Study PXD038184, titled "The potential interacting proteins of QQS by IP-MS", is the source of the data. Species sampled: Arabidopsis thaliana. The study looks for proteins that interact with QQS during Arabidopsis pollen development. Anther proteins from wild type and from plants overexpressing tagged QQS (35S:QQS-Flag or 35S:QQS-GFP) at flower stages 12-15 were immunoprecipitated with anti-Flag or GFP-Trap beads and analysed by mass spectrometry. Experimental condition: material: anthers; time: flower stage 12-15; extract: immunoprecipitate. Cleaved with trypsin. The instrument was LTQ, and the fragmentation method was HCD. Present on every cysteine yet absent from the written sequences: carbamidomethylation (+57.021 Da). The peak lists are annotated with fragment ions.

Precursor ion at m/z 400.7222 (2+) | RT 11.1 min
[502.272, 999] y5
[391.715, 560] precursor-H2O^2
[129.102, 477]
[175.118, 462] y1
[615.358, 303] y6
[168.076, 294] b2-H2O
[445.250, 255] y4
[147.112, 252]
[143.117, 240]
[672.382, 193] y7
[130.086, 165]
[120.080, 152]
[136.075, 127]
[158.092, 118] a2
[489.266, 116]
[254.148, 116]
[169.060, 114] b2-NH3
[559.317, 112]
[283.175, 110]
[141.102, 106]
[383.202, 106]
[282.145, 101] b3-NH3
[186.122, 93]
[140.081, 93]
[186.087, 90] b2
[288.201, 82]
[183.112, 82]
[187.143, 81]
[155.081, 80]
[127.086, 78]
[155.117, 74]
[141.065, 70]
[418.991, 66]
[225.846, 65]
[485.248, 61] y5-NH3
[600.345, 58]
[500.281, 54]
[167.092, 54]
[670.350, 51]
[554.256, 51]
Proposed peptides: {"QGLGGNVR": "firm, 99%"}
Formula: C32H57N13O11
Calculated mass: 799.4300 Da
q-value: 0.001
Precursor neutral mass: 799.430 Da
Stretches of unproven order: G5-V7